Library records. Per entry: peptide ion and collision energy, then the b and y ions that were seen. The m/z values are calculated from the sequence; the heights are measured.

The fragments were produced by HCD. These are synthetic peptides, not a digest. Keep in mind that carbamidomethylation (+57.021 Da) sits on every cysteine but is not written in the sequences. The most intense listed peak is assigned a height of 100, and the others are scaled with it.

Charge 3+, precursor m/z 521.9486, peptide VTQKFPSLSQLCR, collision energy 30
175.119 18% (y1)
201.123 24% (b2)
224.620 1% (y3(2+))
329.182 4% (b3)
332.166 10% (y5(2+))
335.150 19% (y2)
394.719 2% (b7(2+))
432.224 2% (y7(2+))
448.234 45% (y3)
457.277 7% (b4)
480.750 13% (y8(2+))
554.284 7% (y9(2+))
576.292 38% (y4)
604.345 18% (b5)
618.332 11% (y10(2+))
663.324 100% (y5)
682.361 5% (y11(2+))
701.398 2% (b6)
732.885 19% (y12(2+))
776.408 18% (y6)
788.430 20% (b7)
863.440 14% (y7)
901.514 5% (b8)
960.493 61% (y8)
1107.562 24% (y9)
1235.656 5% (y10)

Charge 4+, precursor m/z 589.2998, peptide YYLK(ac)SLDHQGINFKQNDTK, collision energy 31
147.113 25% (y1)
248.160 100% (y2)
327.134 42% (b2)
363.187 2% (y3)
477.230 12% (y4)
497.751 8% (y8(2+))
553.281 2% (y14(3+))
554.293 2% (y9(2+))
582.292 14% (y15(3+))
582.804 8% (y10(2+))
605.289 20% (y5)
638.994 50% (y16(3+))
646.833 4% (y11(2+))
676.688 51% (y17(3+))
715.363 26% (y12(2+))
731.043 12% (y18(3+))
733.384 21% (y6)
772.876 20% (y13(2+))
829.418 12% (y14(2+))
872.934 96% (y15(2+))
880.452 12% (y7)
957.987 36% (y16(2+))
994.495 18% (y8)
1164.601 16% (y10)

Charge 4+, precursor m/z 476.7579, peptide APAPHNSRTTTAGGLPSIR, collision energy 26
169.097 3% (b2)
175.119 3% (y1)
236.648 43% (y4(2+))
240.134 2% (b3)
288.203 2% (y2)
375.235 11% (y3)
421.546 4% (b13(3+))
440.553 3% (b14(3+))
472.288 74% (y4)
523.281 3% (y15(3+))
555.632 6% (y16(3+))
567.786 4% (b11(2+))
579.311 4% (y17(3+))
603.305 3% (b12(2+))
611.662 6% (y18(3+))
631.815 8% (b13(2+))
660.326 100% (b14(2+))
699.415 2% (y7)
715.889 2% (y14(2+))
716.868 16% (b15(2+))
832.945 2% (y16(2+))

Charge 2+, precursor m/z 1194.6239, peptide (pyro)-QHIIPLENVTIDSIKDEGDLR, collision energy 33
175.119 4% (y1)
249.098 64% (b2)
288.203 31% (y2)
362.182 100% (b3)
460.251 6% (y4)
475.266 22% (b4)
589.294 17% (y5)
685.403 1% (b6)
704.321 5% (y6)
814.446 2% (b7)
832.416 5% (y7)
852.426 1% (y15(2+))
928.489 2% (b8)
945.500 2% (y8)
957.494 14% (y17(2+))
1014.036 2% (y18(2+))
1027.557 2% (b9)
1032.532 16% (y9)
1147.559 7% (y10)
1260.643 4% (y11)
1361.691 12% (y12)
1460.759 3% (y13)
1574.802 7% (y14)
1703.845 3% (y15)
1913.981 15% (y17)

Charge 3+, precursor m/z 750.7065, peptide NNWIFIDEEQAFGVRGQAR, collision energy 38
175.119 26% (y1)
229.093 72% (b2)
246.156 4% (y2)
372.217 2% (y7(2+))
415.172 54% (b3)
431.236 15% (y4)
445.751 3% (y8(2+))
481.270 3% (y9(2+))
528.257 4% (b4)
545.299 22% (y10(2+))
587.337 3% (y5)
609.821 18% (y11(2+))
674.342 75% (y12(2+))
731.855 33% (y13(2+))
743.427 4% (y7)
788.409 33% (b6)
861.932 100% (y15(2+))
918.474 46% (y16(2+))
961.533 2% (y9)
1011.513 13% (y17(2+))

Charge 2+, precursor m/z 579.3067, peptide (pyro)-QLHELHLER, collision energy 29
175.119 40% (y1)
225.123 2% (b2)
304.162 24% (y2)
362.182 79% (b3)
398.719 3% (y6(2+))
417.246 43% (y3)
467.249 99% (y7(2+))
491.225 94% (b4)
523.791 3% (y8(2+))
554.305 100% (y4)
604.309 42% (b5)
667.389 83% (y5)
741.368 20% (b6)
796.431 69% (y6)
854.452 10% (b7)
933.490 3% (y7)
983.495 15% (b8)

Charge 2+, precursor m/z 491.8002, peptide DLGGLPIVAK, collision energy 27
147.113 2% (y1)
218.150 5% (y2)
229.118 33% (b2)
264.181 1% (y5(2+))
286.140 5% (b3)
317.218 6% (y3)
343.161 10% (b4)
434.287 2% (y9(2+))
456.245 3% (b5)
527.355 33% (y5)
640.439 4% (y6)
697.461 11% (y7)
754.482 100% (y8)

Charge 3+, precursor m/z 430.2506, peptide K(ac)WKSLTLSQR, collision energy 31
175.119 13% (y1)
195.608 2% (y3(2+))
252.150 2% (y4(2+))
286.663 2% (b4(2+))
303.178 10% (y2)
343.205 1% (b5(2+))
357.192 13% (b2)
390.210 100% (y3)
393.729 3% (b6(2+))
466.780 3% (y8(2+))
485.287 8% (b3)
503.294 62% (y4)
572.319 15% (b4)
604.341 32% (y5)
685.403 7% (b5)
717.425 3% (y6)
786.451 10% (b6)
804.457 6% (y7)